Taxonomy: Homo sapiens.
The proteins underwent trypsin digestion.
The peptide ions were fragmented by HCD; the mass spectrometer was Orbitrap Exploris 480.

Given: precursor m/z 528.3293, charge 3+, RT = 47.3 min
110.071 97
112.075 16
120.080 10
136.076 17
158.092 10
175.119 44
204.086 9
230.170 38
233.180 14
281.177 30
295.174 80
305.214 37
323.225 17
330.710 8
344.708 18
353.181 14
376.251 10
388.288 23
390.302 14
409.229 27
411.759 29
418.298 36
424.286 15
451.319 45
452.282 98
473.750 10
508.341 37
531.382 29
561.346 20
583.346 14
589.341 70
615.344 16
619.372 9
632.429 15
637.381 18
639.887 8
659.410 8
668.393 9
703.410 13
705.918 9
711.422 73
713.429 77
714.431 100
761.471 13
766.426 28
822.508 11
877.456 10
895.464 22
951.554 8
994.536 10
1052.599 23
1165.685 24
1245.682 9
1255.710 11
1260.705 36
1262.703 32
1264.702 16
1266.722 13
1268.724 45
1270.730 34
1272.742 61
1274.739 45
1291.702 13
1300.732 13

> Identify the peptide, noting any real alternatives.
1. (+304.21)-LITEGASK(+304.21)R, probability 0.98

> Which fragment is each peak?
y1-NH3 (158.092); y1 (175.119); tag ion (305.214); a1 (390.302); y5(2+) (411.759); b1 (418.298); b2 (531.382); y8(2+) (583.346); b3 (632.429); b4 (761.471); y5 (822.508); y6 (951.554); y7 (1052.599); y8 (1165.685)
Apparently also in the isolation window: (+304.21)-FHVEEEGK(+304.21), charge 3, m/z 528.29; its peaks: y1 (451.319); y2 (508.341); b2 (589.341); y3 (637.381); y4 (766.426); y5 (895.464); y6 (994.536)